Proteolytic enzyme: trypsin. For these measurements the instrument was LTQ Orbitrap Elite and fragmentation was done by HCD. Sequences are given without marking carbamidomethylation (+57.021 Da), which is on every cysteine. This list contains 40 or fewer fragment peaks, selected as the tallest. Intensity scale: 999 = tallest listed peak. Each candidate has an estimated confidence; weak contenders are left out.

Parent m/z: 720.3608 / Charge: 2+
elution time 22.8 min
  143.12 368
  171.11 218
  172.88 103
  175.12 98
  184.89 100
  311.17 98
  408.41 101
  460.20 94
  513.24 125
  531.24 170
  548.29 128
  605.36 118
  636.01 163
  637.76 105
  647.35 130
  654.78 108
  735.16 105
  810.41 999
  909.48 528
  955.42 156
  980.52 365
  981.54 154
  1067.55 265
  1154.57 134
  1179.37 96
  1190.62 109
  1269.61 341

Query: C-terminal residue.
That is arginine (R).

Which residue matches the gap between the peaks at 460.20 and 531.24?
A residue mass of 71.04, that of alanine (A), matches the observed gap of 71.04.

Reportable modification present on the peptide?
Negative.

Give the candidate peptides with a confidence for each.
AVDSSAVYVNASTR (high)

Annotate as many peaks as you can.
a2 (143.12); b2 (171.11); y1 (175.12); b5 (460.20); b6-H2O (513.24); b6 (531.24); y5 (548.29); y6 (647.35); y7 (810.41); y8 (909.48); y9 (980.52); y10 (1067.55); y11 (1154.57); y12 (1269.61)

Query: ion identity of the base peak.
m/z 810.41 corresponds to y7, i.e. the last 7 residues (YVNASTR), charge 1+.